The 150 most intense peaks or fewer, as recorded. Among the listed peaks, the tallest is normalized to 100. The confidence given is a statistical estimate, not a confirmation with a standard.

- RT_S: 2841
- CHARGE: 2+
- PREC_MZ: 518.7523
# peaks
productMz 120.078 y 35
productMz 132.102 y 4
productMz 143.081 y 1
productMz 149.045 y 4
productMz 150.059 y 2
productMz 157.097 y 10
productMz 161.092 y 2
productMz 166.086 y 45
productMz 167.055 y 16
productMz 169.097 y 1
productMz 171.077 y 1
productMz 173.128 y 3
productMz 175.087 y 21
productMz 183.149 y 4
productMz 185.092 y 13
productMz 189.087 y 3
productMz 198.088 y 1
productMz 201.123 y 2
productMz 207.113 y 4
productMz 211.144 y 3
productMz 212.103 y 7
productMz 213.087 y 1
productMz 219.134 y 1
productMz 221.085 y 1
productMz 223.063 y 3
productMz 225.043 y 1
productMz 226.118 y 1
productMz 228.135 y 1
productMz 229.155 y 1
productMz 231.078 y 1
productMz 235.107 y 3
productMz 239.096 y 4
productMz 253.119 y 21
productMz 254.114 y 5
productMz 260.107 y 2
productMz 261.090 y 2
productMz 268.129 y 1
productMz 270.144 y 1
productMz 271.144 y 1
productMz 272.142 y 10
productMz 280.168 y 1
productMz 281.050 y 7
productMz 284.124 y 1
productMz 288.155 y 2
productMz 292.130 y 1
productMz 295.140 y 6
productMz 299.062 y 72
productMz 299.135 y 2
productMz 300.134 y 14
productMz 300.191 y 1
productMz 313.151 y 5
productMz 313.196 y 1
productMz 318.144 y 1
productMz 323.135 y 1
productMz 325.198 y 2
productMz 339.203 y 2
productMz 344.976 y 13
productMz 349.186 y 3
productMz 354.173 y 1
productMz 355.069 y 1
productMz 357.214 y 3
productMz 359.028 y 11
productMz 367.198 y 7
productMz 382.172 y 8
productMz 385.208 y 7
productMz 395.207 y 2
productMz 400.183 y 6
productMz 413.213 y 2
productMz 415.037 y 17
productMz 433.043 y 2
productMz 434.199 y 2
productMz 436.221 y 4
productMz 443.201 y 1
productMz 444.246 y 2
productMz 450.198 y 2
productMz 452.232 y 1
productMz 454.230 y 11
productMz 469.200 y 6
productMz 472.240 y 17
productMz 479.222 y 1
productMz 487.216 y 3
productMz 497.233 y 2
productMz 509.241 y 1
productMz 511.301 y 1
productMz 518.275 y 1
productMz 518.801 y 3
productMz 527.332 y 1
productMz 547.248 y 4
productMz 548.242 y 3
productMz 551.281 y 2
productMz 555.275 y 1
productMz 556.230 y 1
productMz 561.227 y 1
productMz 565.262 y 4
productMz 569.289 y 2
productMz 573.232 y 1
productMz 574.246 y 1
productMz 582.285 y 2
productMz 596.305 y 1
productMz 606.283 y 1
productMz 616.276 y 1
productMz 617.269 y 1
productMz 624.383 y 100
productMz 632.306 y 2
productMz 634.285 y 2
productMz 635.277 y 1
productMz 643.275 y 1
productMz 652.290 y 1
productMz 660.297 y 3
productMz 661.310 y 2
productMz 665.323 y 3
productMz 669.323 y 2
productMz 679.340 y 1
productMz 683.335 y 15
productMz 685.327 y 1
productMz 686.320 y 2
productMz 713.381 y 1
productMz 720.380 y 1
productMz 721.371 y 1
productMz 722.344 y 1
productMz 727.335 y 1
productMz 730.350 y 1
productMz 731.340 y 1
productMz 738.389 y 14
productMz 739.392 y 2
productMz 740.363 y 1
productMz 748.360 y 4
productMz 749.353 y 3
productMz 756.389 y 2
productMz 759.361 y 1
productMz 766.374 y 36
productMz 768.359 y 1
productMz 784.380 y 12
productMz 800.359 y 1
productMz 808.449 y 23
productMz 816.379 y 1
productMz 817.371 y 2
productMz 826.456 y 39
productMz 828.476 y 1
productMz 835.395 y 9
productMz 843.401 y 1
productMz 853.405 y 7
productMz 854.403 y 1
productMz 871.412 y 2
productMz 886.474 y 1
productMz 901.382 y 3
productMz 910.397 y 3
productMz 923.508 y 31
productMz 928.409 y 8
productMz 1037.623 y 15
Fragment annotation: 120.078 is immonium F | 157.097 is a2 | 166.086 is y1 | 185.092 is b2 | 235.107 is y2-H2O | 253.119 is y2 | 254.114 is b3-H2O | 270.144 is int. SIS-H2O | 288.155 is int. SIS | 295.140 is int. PNT-H2O | 299.135 is int. SPN | 313.151 is int. PNT | 357.214 is a4 | 367.198 is b4-H2O | 385.208 is b4 | 400.183 is int. SPNT | 444.246 is a5 | 450.198 is y4-H2O | 454.230 is b5-H2O | 472.240 is b5 | 547.248 is y5-H2O | 551.281 is b6-H2O | 565.262 is y5 | 569.289 is b6 | 596.305 is int. PSISPN | 634.285 is y6-H2O | 652.290 is y6 | 665.323 is b7-H2O | 683.335 is b7 | 756.389 is a8 | 766.374 is b8-H2O | 784.380 is b8 | 853.405 is b9-H2O | 854.403 is b9-H2O 13C | 871.412 is b9
Top hit: SPSISPNTSF 99%
Mods: none | Chemical formula: C45H69N11O17 | Calculated mass: 1035.4873 Da | Mass error: +2.7 ppm | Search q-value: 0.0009 | Measured neutral mass: 1035.490 Da | Stretches of unproven order: S1-P2, S3-I4

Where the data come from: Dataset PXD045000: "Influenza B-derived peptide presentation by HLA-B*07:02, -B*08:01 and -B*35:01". Sampled organism(s): Homo sapiens. Conditions of this sample: strain: C1R.B*07:02; material: B-lymphoblastoid cells; genotype: transfected with HLA-B*07:02; treatment: uninfected; extract: HLA class I peptides immunopurified with W6/32 antibody; fraction: pool 4. These peptides were analyzed without prior protease digestion. These spectra were measured on Q Exactive.